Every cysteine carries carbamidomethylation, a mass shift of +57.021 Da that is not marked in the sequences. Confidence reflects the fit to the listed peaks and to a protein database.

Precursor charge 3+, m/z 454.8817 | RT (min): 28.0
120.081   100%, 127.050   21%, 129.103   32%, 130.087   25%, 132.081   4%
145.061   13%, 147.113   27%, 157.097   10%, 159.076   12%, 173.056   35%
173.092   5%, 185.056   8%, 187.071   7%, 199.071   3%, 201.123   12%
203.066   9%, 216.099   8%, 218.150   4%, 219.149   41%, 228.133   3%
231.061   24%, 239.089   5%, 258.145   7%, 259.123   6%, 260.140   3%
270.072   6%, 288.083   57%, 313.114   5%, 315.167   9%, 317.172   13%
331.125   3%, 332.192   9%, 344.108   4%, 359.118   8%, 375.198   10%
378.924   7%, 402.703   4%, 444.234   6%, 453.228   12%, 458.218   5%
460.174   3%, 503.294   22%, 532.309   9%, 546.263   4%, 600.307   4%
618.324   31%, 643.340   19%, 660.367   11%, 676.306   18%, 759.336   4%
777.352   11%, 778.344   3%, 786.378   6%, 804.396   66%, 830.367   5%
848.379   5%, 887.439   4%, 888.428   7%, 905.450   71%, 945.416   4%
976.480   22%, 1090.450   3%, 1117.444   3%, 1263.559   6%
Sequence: VGDDATWDRAEK
Match probability: 99%
Mods: none; Molecular formula: C57H87N17O22; Precursor mass error: +1.5 ppm; Matched intensity: 47%; Bond coverage: 9 of 11; Neutral mass: 1361.623 Da; Residues whose order the peaks leave open: R9-E11
Peak assignments: 129.103 -> a2, 130.087 -> y1-NH3, 147.113 -> y1, 157.097 -> b2, 258.145 -> y2-H2O, 288.083 -> int. GDD, 359.118 -> int. GDDA, 402.703 -> y6(2+), 453.228 -> y7(2+), 458.218 -> int. WDR, 503.294 -> y4, 546.263 -> y9(2+), 600.307 -> y5-H2O, 618.324 -> y5, 786.378 -> y6-H2O, 804.396 -> y6, 887.439 -> y7-H2O, 888.428 -> y7-NH3, 905.450 -> y7, 976.480 -> y8, 1263.559 -> y11

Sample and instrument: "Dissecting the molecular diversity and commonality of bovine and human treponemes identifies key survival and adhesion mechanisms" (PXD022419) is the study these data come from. The sample: material: cell pellet. Cleavage enzyme: trypsin. Measurements were performed with Q Exactive as the instrument.